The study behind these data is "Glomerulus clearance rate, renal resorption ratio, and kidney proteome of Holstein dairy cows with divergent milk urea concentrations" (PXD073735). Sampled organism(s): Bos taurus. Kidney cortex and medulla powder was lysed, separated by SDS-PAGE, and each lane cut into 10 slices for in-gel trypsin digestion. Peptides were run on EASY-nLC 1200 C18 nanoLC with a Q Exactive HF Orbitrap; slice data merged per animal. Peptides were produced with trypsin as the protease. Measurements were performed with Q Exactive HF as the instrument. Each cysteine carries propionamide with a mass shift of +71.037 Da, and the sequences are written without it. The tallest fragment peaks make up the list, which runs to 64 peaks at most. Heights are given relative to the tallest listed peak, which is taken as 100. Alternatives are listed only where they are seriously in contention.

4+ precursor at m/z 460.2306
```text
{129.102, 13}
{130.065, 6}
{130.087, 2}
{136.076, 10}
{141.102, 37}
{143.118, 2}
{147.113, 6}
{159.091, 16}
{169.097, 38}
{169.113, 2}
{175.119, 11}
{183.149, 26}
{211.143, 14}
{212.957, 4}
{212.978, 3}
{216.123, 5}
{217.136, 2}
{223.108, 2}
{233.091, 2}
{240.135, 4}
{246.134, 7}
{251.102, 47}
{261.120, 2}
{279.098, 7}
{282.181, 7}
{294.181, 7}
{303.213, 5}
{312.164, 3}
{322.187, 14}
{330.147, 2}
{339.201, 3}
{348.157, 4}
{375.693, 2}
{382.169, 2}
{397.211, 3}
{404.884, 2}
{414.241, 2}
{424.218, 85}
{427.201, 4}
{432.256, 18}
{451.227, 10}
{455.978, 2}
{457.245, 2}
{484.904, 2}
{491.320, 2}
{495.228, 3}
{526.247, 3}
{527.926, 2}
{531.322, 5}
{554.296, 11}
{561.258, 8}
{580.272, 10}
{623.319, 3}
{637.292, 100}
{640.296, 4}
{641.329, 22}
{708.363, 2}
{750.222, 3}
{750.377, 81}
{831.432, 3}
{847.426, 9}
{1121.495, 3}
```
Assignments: y1 = 175.119, y2 = 303.213, y3 = 432.256, y4 = 531.322, y6 = 831.432, y9^3+ = 404.884, b2 = 240.135, b6^2+ = 382.169, b9 = 1121.495, b9^2+ = 561.258, y3-H2O = 414.241, b2-NH3 = 223.108, b8-H2O^2+ = 495.228, precursor-NH3^4+ = 455.978, imm(W) = 159.091
Candidate sequences:
1. [Gln->pyro-Glu]-QKEQEHMINWVEKR (probable, 90%)
Mods: cyclisation to pyroglutamate on the N-terminus
Calculated mass: 1836.8941 Da
Mass error: -0.4 ppm
Matched intensity: 12%
Bond coverage: 9 of 13
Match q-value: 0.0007
Precursor neutral mass: 1836.893 Da